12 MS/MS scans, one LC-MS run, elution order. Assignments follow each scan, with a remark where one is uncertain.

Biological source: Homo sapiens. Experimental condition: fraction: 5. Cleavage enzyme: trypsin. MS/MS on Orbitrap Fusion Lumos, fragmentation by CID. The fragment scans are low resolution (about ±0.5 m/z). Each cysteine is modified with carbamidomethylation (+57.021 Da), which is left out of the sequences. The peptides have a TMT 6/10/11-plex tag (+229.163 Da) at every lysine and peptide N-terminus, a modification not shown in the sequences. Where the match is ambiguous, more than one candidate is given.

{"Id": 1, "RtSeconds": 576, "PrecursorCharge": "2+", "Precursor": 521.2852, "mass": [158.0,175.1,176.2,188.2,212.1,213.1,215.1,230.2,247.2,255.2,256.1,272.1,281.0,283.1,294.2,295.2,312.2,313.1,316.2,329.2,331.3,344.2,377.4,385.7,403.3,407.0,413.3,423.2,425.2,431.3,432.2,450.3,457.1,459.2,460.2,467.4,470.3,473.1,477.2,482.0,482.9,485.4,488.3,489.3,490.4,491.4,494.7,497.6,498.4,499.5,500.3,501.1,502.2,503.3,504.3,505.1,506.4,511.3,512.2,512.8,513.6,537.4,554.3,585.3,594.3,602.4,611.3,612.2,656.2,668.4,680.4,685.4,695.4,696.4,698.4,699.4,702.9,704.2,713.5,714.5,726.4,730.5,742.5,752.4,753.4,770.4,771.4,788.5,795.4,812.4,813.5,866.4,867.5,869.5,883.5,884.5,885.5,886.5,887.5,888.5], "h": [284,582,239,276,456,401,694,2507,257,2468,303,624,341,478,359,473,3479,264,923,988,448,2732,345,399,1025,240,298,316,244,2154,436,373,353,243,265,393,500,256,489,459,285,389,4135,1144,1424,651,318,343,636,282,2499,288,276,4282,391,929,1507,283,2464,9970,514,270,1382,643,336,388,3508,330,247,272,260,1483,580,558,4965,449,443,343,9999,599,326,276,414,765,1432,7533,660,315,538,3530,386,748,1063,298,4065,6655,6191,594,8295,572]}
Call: NSGPQGPR
Assignment confidence: very high
Explained peaks:
* 175.1 = y1
* 255.2 = y2-NH3
* 272.1 = y2
* 312.2 = y3-NH3
* 316.2 = a1
* 329.2 = y3
* 344.2 = b1
* 403.3 = a2
* 413.3 = b2-H2O
* 431.3 = b2
* 432.2 = b2 13C
* 470.3 = b3-H2O
* 488.3 = b3
* 489.3 = b3 13C
* 512.2 = prec-H2O^2+
* 554.3 = y5
* 585.3 = b4
* 594.3 = y6-NH3
* 611.3 = y6
* 612.2 = y6 13C
* 680.4 = y7-H2O
* 685.4 = a5
* 695.4 = b5-H2O
* 698.4 = y7
* 699.4 = y7 13C
* 713.5 = b5
* 714.5 = b5 13C
* 752.4 = b6-H2O
* 753.4 = b6-NH3
* 770.4 = b6
* 771.4 = b6 13C
* 867.5 = b7

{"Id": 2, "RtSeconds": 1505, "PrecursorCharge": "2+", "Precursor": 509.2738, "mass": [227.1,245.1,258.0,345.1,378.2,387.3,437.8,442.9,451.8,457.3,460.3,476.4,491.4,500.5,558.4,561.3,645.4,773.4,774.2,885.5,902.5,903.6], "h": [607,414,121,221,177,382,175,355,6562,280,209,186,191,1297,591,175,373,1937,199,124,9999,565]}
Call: QVTSQEP
Assignment confidence: very high
Explained peaks:
* 227.1 = y2-H2O
* 245.1 = y2
* 457.3 = b2
* 460.3 = y4
* 500.5 = prec-H2O^2+
* 558.4 = b3
* 645.4 = b4
* 773.4 = b5
* 885.5 = b6-NH3
* 902.5 = b6
* 903.6 = b6 13C

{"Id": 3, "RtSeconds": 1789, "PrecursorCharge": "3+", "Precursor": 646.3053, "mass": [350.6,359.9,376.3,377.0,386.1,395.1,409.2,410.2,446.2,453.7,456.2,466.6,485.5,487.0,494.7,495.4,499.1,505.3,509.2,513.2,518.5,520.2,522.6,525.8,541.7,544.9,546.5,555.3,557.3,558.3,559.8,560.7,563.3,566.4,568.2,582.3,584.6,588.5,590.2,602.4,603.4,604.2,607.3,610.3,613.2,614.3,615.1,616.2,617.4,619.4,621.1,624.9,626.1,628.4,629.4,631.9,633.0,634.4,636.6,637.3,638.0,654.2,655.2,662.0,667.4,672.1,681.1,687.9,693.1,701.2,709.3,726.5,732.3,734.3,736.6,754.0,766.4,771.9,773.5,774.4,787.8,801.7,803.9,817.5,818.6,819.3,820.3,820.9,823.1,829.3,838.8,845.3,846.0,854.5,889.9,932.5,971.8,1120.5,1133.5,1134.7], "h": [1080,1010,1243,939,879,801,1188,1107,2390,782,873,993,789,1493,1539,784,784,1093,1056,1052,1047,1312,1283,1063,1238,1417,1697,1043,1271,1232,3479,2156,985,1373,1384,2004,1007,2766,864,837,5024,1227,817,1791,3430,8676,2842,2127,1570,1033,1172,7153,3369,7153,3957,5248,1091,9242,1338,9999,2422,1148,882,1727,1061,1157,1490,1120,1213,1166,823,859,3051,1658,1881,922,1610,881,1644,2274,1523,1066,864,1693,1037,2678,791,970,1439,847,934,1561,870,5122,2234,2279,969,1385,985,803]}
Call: SSINSVDGESPNGSSDR
Assignment confidence: high
Explained peaks:
* 377.0 = y3
* 495.4 = b8^2+
* 559.8 = b9^2+
* 603.4 = b10^2+
* 610.3 = y12^2+
* 614.3 = b4-NH3
* 732.3 = y7
* 817.5 = b6
* 818.6 = b6 13C
* 819.3 = y8
* 820.3 = y8 13C
* 932.5 = b7
* 1120.5 = y11

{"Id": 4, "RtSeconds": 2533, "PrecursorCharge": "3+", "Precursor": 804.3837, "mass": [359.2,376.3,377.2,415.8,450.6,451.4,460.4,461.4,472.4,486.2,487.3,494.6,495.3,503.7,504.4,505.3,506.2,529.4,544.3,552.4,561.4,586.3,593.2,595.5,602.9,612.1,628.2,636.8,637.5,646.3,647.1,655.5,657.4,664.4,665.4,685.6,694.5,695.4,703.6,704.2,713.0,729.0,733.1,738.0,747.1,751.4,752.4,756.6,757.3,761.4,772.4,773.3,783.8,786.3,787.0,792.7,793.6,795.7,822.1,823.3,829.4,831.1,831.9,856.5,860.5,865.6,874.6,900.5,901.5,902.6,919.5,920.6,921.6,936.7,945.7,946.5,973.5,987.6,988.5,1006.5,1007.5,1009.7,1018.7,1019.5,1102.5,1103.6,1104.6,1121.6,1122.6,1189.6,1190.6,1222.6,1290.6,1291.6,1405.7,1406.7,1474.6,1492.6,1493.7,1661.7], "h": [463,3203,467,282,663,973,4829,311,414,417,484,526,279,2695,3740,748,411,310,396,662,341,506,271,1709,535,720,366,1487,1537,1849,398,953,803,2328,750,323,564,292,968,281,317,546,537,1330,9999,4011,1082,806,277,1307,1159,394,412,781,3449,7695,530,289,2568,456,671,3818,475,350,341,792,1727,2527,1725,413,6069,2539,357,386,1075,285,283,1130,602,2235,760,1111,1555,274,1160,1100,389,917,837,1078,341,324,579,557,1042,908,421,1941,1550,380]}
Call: ELGGADGASDSTDSPASCQK
Assignment confidence: very high
Explained peaks:
* 359.2 = b1
* 376.3 = y1
* 377.2 = y1 13C
* 460.4 = y6^2+
* 472.4 = b2
* 503.7 = y7^2+
* 504.4 = y2
* 505.3 = y2 13C
* 529.4 = b3
* 561.4 = y8^2+
* 595.5 = b11^2+
* 636.8 = b12-H2O^2+
* 655.5 = y10^2+
* 657.4 = b5
* 664.4 = y3
* 665.4 = y3 13C
* 703.6 = b13^2+
* 713.0 = y11^2+
* 738.0 = b14-H2O^2+
* 747.1 = b14^2+
* 751.4 = y4
* 752.4 = y4 13C
* 756.6 = y12^2+
* 772.4 = b6
* 773.3 = b6 13C
* 786.3 = b15-H2O^2+
* 822.1 = b16-H2O^2+
* 829.4 = b7
* 831.1 = b16^2+
* 874.6 = b17^2+
* 900.5 = b8
* 919.5 = y6
* 920.6 = y6 13C
* 987.6 = b9
* 1006.5 = y7
* 1007.5 = y7 13C
* 1009.7 = b19-H2O^2+
* 1018.7 = b19^2+
* 1102.5 = b10
* 1121.6 = y8
* 1189.6 = b11
* 1190.6 = b11 13C
* 1222.6 = y9
* 1290.6 = b12
* 1405.7 = b13
* 1406.7 = b13 13C
* 1492.6 = b14
* 1493.7 = b14 13C

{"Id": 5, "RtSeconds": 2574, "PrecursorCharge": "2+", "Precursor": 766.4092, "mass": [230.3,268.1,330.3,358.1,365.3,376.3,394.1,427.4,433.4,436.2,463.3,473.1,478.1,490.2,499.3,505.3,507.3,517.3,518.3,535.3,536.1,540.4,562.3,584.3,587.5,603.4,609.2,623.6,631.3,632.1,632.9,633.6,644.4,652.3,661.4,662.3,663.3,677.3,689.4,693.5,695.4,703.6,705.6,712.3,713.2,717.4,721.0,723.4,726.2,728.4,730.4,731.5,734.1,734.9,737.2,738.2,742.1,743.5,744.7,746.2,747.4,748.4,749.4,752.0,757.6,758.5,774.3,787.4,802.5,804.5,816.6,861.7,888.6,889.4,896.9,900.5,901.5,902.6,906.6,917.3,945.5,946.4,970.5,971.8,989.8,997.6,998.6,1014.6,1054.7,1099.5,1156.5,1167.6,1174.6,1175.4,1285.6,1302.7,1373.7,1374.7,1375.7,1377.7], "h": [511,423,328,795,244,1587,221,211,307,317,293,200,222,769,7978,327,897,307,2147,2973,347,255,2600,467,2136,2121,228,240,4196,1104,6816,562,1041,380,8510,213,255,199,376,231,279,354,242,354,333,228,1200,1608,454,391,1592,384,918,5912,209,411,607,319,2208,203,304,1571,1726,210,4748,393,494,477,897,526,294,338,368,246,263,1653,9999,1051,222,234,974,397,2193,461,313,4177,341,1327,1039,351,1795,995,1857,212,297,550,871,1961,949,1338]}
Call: QCLPCGPGGK
Assignment confidence: very high
Explained peaks:
* 330.3 = a1
* 358.1 = b1
* 376.3 = y1
* 433.4 = y2
* 518.3 = b2
* 587.5 = y4
* 603.4 = a3
* 631.3 = b3
* 644.4 = y5
* 728.4 = b4
* 757.6 = prec-H2O^2+
* 787.4 = y6-NH3
* 804.5 = y6
* 901.5 = y7
* 902.6 = y7 13C
* 945.5 = b6
* 946.4 = b6 13C
* 997.6 = y8-NH3
* 998.6 = y8-NH3 13C
* 1014.6 = y8
* 1099.5 = b8
* 1156.5 = b9
* 1174.6 = y9
* 1175.4 = y9 13C

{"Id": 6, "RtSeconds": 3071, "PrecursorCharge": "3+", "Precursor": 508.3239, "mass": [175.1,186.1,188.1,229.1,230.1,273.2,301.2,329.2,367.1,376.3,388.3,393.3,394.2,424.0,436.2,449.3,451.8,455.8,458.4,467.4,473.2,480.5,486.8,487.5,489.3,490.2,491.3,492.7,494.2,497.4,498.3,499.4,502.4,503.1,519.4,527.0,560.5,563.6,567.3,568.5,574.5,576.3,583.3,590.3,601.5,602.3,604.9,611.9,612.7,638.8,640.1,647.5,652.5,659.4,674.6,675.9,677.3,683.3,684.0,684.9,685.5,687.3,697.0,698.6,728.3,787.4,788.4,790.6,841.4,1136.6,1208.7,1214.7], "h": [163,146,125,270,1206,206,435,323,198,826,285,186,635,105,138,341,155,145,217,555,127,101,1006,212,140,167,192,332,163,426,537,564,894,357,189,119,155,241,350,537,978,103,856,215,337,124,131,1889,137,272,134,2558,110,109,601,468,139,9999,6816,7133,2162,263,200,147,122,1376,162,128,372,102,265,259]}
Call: ASMASLKK
Assignment confidence: high
Explained peaks:
* 273.2 = a1
* 301.2 = b1
* 376.3 = y1
* 388.3 = b2
* 458.4 = y4-H2O^2+
* 467.4 = y4^2+
* 502.4 = prec-H2O^3+
* 568.5 = y6^2+
* 574.5 = b7^2+
* 590.3 = b4
* 611.9 = y7^2+

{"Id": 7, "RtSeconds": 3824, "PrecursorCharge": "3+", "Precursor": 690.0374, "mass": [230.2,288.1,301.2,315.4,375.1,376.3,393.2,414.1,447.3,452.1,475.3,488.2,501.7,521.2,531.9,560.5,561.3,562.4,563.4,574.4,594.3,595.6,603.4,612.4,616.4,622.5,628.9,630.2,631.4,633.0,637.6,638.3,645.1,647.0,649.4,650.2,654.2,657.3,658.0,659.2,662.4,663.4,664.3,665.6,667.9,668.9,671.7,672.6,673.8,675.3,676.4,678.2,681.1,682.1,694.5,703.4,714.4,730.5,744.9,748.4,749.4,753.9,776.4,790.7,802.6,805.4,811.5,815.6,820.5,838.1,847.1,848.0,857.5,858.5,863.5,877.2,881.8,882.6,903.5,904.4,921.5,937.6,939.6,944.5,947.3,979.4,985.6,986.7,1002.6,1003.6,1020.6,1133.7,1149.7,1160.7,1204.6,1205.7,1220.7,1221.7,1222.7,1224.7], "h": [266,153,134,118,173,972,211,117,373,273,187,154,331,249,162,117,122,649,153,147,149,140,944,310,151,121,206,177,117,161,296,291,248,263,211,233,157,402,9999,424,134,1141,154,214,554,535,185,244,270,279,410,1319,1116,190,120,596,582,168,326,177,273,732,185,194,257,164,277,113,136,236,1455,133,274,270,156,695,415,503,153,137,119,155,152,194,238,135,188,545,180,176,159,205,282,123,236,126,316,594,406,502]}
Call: INGTVTENM(+15.99)SLTDAK
Assignment confidence: high
Explained peaks:
* 376.3 = y1
* 447.3 = y2
* 562.4 = y3
* 563.4 = y3 13C
* 603.4 = b9^2+
* 647.0 = b10^2+
* 663.4 = y4
* 664.3 = y4 13C
* 678.2 = y10^2+
* 703.4 = b11^2+
* 714.4 = b5
* 744.9 = b12-H2O^2+
* 753.9 = b12^2+
* 811.5 = b13^2+
* 847.1 = b14^2+

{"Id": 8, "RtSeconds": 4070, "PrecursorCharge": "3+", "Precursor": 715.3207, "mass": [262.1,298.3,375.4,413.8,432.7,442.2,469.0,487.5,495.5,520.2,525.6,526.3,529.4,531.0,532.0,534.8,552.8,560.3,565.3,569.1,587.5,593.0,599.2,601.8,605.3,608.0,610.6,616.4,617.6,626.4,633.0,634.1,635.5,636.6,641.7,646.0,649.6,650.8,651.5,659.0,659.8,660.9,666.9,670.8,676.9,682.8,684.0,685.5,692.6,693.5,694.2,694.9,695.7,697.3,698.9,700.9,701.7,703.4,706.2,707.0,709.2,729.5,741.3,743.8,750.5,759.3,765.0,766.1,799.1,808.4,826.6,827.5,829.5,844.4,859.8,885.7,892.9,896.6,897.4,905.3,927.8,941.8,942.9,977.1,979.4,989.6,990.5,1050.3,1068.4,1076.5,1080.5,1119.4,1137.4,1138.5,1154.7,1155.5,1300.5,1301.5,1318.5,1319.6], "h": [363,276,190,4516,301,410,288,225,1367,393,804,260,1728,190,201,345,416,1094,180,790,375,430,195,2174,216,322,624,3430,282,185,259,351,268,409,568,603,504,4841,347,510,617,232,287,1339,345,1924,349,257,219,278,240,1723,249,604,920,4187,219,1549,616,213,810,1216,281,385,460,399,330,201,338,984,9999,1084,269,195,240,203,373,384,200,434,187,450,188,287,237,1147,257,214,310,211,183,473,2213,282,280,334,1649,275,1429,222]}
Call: S(+79.97)S(+79.97)SVGSSSSYPISPAVSR
Assignment confidence: very low
Runners-up: S(+79.97)SS(+79.97)VGSSSSYPISPAVSR - very low; SS(+79.97)S(+79.97)VGSSSSYPISPAVSR - very low; SSS(+79.97)VGS(+79.97)SSSYPISPAVSR - very low
Explained peaks, taking the likeliest candidate:
* 262.1 = y2
* 413.8 = y8^2+
* 495.5 = y9^2+
* 529.4 = y5
* 616.4 = y6
* 650.8 = b10-H2O^2+
* 682.8 = prec-H3PO4^3+
* 729.5 = y7
* 759.3 = b13-H3PO4^2+
* 826.6 = y8
* 827.5 = y8 13C
* 989.6 = y9
* 990.5 = y9 13C
* 1068.4 = b8
* 1137.4 = b9-H2O
* 1138.5 = b9-H2O 13C
* 1155.5 = b9
* 1300.5 = b10-H2O
* 1301.5 = b10-H2O 13C
* 1318.5 = b10
* 1319.6 = b10 13C

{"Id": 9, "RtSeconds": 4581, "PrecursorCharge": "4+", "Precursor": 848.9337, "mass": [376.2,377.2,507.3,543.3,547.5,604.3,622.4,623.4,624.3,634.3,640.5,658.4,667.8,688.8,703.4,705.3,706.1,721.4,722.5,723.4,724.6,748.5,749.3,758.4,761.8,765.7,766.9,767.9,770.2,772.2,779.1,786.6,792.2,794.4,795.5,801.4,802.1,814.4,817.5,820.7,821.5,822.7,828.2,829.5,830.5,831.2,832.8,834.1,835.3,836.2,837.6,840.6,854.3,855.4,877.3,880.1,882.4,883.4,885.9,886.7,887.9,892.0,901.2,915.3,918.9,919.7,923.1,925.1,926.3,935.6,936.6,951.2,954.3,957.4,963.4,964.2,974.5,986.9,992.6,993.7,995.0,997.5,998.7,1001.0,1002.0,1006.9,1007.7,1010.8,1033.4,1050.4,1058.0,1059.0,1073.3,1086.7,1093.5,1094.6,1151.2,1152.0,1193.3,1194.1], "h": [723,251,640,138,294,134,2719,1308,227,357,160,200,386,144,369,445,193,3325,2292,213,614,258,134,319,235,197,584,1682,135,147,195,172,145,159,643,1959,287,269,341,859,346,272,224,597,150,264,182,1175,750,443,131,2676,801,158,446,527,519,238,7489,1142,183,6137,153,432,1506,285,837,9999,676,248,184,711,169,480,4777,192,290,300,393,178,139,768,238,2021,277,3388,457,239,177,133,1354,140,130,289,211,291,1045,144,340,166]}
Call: AKHTQENCETWGVNGETGTLVDMK
Assignment confidence: very high
Explained peaks:
* 376.2 = y1
* 377.2 = y1 13C
* 507.3 = y2
* 622.4 = y3
* 623.4 = y3 13C
* 658.4 = b2
* 703.4 = y4-H2O
* 721.4 = y4
* 795.5 = b3
* 801.4 = b17^3+
* 918.9 = y15^2+
* 935.6 = y6
* 936.6 = y6 13C
* 992.6 = y7
* 993.7 = y7 13C
* 1006.9 = b23^3+
* 1093.5 = y8

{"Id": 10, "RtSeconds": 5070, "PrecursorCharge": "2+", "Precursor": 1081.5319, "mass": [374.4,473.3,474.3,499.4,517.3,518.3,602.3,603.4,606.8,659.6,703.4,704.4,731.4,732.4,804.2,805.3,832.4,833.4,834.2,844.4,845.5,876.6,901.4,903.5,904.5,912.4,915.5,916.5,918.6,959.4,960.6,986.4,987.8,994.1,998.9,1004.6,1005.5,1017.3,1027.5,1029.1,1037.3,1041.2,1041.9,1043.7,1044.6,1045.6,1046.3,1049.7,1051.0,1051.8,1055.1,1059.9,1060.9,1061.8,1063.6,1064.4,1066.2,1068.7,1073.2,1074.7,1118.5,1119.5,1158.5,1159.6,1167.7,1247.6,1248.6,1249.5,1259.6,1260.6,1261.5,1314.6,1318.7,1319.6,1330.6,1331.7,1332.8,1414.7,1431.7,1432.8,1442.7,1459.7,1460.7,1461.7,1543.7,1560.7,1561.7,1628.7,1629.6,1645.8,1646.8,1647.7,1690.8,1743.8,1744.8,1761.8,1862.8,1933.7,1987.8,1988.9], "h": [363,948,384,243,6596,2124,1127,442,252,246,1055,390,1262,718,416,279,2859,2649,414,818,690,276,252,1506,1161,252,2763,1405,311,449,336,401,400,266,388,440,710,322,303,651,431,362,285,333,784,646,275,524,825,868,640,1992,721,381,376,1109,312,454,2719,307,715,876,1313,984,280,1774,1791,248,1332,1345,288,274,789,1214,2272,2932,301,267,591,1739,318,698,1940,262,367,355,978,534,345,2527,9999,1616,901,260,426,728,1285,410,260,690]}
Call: ATDWEATNEAIEEQVAR
Assignment confidence: very high
Explained peaks:
* 374.4 = a2
* 473.3 = y4
* 474.3 = y4 13C
* 499.4 = b3-H2O
* 517.3 = b3
* 518.3 = b3 13C
* 602.3 = y5
* 603.4 = y5 13C
* 703.4 = b4
* 704.4 = b4 13C
* 731.4 = y6
* 732.4 = y6 13C
* 832.4 = b5
* 844.4 = y7
* 903.5 = b6
* 915.5 = y8
* 916.5 = y8 13C
* 986.4 = b7-H2O
* 1004.6 = b7
* 1027.5 = y9-NH3
* 1044.6 = y9
* 1045.6 = y9 13C
* 1118.5 = b8
* 1158.5 = y10
* 1159.6 = y10 13C
* 1247.6 = b9
* 1259.6 = y11
* 1318.7 = b10
* 1330.6 = y12
* 1414.7 = b11-NH3
* 1431.7 = b11
* 1442.7 = y13-NH3
* 1459.7 = y13
* 1543.7 = b12-NH3
* 1560.7 = b12
* 1628.7 = y14-NH3
* 1629.6 = y14-NH3 13C
* 1645.8 = y14
* 1743.8 = y15-NH3
* 1987.8 = b16

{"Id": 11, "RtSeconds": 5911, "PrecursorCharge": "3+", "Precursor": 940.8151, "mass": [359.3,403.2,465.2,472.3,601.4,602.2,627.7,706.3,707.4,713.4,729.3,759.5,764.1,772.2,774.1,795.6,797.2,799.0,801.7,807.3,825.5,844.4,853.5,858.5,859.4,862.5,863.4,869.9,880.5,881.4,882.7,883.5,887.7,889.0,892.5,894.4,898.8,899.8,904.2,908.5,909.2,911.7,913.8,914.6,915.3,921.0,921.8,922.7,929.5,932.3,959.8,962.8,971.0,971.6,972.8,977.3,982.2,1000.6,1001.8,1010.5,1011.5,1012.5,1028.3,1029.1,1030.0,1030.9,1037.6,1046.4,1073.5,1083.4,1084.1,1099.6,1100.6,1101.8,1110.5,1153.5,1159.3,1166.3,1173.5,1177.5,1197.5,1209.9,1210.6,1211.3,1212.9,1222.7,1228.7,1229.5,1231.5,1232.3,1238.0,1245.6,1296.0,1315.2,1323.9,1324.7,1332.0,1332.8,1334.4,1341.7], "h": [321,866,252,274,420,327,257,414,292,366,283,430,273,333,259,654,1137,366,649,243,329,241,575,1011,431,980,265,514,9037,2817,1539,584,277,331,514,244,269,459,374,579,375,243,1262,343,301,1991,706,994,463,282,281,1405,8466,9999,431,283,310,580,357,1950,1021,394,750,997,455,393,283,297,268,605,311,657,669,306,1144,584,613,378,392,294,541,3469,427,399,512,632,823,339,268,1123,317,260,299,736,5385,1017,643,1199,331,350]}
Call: EIEQEAAVELSQLRDPQHDLDR
Assignment confidence: very high
Explained peaks:
* 359.3 = b1
* 403.2 = y3
* 472.3 = b2
* 601.4 = b3
* 729.3 = b4
* 797.2 = y13^2+
* 858.5 = b5
* 859.4 = b5 13C
* 862.5 = y7-H2O
* 880.5 = y7
* 881.4 = y7 13C
* 913.8 = b14^2+
* 929.5 = b6
* 971.0 = b15^2+
* 1000.6 = b7
* 1010.5 = b16-H2O^2+
* 1099.6 = b8
* 1110.5 = y19^2+
* 1209.9 = b19^2+
* 1228.7 = b9
* 1323.9 = b21^2+
* 1341.7 = b10

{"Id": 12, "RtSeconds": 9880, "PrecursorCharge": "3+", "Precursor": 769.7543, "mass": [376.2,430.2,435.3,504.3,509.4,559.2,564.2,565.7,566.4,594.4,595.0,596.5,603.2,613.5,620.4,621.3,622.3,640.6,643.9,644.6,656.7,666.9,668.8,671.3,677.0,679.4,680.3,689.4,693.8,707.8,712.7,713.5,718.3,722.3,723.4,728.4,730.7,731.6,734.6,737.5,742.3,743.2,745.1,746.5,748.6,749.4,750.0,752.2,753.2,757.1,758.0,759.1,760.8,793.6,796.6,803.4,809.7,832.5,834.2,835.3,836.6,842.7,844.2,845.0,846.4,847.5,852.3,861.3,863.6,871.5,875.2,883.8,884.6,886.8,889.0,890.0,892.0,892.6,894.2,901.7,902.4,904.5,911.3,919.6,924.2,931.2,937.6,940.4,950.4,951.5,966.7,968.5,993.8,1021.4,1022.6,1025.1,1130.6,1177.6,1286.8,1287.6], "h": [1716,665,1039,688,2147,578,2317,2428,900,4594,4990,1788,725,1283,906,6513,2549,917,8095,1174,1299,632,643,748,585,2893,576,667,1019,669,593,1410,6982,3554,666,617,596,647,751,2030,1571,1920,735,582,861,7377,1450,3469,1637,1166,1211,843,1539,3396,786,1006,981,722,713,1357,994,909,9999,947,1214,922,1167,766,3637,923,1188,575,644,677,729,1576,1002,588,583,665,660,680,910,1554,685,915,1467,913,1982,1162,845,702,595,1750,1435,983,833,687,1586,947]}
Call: VTPVDYLLGVADLTGELM(+15.99)R
Assignment confidence: high
Explained peaks:
* 430.2 = b2
* 435.3 = y3
* 509.4 = b3-H2O or b7^2+
* 564.2 = y4
* 594.4 = b9^2+
* 603.2 = y5-H2O
* 621.3 = y5
* 622.3 = y5 13C
* 643.9 = b10^2+
* 679.4 = b11^2+
* 722.3 = y6
* 793.6 = b13^2+
* 844.2 = b14^2+
* 863.6 = b15-H2O^2+
* 904.5 = b6
* 950.4 = y8
* 951.5 = y8 13C
* 1021.4 = y9
* 1022.6 = y9 13C
* 1130.6 = b8
* 1177.6 = y11
* 1286.8 = b10